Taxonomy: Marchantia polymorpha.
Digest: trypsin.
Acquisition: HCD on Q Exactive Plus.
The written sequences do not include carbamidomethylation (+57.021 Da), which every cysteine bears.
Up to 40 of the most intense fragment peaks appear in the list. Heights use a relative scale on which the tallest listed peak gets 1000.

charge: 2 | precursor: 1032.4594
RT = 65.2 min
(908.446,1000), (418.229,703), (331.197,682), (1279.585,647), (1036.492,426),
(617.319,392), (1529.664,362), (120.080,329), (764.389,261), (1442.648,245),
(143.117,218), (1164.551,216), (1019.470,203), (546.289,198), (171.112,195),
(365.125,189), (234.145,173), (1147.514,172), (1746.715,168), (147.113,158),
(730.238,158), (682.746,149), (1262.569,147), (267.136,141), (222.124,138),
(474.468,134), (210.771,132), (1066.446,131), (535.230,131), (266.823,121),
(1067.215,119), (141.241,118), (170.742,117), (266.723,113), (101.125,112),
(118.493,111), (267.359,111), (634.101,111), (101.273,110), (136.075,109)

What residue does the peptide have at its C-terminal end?
Lysine, i.e. K.

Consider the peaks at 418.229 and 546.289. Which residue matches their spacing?
The observed gap, 128.060, agrees with the residue mass of glutamine (Q), 128.059.

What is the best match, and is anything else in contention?
AVFGCSYDQQGSFAQSPSK
Assignment confidence: 99%
Other possibilities: none

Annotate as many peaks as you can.
  120.080 Imm-F
  136.075 Imm-Y
  143.117 a2
  147.113 y1
  171.112 b2
  234.145 y2
  331.197 y3
  365.125 internal FGC
  418.229 y4
  535.230 b5
  546.289 y5
  617.319 y6
  764.389 y7
  908.446 y9
  1019.470 y10-NH3
  1036.492 y10
  1164.551 y11
  1262.569 y12-NH3
  1279.585 y12
  1442.648 y13
  1529.664 y14
  1746.715 y16

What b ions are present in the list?
b2 and b5.

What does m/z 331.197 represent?
The ion y3 accounts for m/z 331.197: the last 3 residues (PSK), charge 1+.

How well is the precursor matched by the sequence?
That is an error of -0.6 ppm, since the calculated m/z is 1032.4600.